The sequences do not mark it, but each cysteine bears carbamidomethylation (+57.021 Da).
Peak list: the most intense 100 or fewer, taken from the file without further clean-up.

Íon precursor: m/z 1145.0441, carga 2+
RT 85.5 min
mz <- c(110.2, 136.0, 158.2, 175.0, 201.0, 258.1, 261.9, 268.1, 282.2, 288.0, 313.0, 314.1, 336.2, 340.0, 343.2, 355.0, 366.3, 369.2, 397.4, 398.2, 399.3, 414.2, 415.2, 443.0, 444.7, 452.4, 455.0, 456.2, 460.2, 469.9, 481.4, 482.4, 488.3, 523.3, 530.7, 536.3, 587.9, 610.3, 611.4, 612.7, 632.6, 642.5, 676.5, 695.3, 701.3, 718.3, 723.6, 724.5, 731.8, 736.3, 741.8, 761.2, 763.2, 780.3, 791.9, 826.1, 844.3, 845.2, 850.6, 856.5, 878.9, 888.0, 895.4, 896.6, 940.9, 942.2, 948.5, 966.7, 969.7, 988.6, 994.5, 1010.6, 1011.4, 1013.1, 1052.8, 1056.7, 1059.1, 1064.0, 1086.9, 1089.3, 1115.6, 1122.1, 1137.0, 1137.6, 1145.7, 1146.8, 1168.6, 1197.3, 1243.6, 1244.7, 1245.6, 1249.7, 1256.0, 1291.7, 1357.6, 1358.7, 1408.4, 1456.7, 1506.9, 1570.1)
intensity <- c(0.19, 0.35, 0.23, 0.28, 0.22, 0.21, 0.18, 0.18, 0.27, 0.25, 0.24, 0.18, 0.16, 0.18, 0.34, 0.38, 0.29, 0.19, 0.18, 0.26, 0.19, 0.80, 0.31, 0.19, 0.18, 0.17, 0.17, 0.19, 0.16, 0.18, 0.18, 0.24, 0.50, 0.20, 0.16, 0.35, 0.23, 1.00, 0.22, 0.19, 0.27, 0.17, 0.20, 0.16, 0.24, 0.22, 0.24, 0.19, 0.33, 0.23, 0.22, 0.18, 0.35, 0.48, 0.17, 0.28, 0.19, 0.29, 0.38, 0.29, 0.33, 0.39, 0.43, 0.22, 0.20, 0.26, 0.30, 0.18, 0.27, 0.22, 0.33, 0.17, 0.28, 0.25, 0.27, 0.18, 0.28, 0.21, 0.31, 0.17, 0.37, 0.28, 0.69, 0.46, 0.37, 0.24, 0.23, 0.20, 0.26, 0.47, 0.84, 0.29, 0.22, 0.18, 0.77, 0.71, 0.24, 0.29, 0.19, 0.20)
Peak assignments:
175.0: y1 +R
523.3: y4 +AYN
610.3: y5 +S
780.3: y7 +GL
895.4: y8 +N[Deamidated]
1010.6: y9 +D
1244.7: y11 +SF
1357.6: y12 +L
1456.7: y13 +V
718.3: b7
701.3: b7-NH3
1115.6: b11-NH3
1137.0: precursor-NH3++
136.0: imm Y
611.4: y5 isotope
1358.7: y12 isotope
Sequence: ALQNAGYDVLSFDN[Deamidated]GLSAYNR (high)
Mods: deamidation on N14 | Theoretical neutral mass: 2288.0709 Da | Precursor mass error: +1.2 ppm | Explained intensity: 24% | Cleavages seen: 10 of 20 | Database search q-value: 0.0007 | Protein's organism: Methylorubrum extorquens | Measured neutral mass: 2288.074 Da

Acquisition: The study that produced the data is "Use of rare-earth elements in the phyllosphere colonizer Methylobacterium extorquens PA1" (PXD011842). The sample originates from Methylorubrum extorquens PA1. The sample: strain: PA1; material: bacterial cells. The digestion used trypsin. Instrument and fragmentation method: Orbitrap Fusion, HCD. MS2 resolution: low (0.5 m/z tolerance).